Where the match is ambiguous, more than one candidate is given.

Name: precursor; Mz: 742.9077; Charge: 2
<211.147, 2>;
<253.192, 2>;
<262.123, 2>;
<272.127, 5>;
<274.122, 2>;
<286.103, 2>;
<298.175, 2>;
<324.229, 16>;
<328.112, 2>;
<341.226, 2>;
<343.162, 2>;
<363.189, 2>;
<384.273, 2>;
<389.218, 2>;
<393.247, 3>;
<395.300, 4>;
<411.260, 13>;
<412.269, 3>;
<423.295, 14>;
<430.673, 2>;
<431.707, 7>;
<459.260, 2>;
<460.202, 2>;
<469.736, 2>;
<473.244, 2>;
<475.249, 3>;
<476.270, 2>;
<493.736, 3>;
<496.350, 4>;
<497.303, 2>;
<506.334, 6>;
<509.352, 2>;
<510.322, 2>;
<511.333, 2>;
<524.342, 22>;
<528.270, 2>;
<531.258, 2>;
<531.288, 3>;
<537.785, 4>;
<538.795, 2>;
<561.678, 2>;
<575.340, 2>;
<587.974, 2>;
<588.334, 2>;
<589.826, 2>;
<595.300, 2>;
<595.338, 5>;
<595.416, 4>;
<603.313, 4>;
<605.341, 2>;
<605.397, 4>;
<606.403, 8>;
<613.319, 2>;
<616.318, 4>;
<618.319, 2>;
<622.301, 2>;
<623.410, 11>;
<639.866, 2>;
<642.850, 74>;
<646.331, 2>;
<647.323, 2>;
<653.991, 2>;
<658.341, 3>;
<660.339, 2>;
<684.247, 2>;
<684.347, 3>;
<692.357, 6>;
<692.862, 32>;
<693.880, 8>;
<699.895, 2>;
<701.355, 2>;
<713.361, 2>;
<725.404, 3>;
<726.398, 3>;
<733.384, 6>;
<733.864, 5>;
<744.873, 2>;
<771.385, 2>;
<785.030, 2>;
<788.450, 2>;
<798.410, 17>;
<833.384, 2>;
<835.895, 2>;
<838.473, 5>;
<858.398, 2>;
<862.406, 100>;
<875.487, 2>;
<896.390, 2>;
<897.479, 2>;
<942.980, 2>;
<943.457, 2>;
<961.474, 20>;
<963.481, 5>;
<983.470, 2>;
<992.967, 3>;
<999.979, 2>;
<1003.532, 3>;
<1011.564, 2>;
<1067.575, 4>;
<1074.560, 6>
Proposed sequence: SLPLLVPM[+15.9949]SEVAGR
Probability correct: 99%
Cleavages seen: 7 of 13 | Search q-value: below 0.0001 | Order not shown by the fragments: S1-L2, P7-M8, E10-R14
Peak labels: y5 = 531.288, y6 = 618.319, y8 = 862.406, y8++ = 431.707, y9 = 961.474, y10 = 1074.560, y10++ = 537.785, y12++ = 642.850, b3 = 298.175, b4 = 411.260, b5 = 524.342, b6 = 623.410, y7-CH4SO = 701.355, y8-CH4SO = 798.410, y9-CH4SO = 897.479, y9-H2O = 943.457, b4-H2O = 393.247, b5-H2O = 506.334, b6-H2O = 605.397, a5 = 496.350, a6 = 595.416, int(LPL) = 324.229, int(PLLV) = 423.295
Apparently also in the isolation window: GYNFEDAIVISEK/2 at m/z 742.87, with y3 = 363.189, y4 = 476.270, y5 = 575.340, y9 = 1003.532

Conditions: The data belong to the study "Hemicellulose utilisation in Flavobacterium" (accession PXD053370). Species: Flavobacterium sp. F52. Digestion of the proteins employed trypsin. The instrument was Orbitrap Fusion.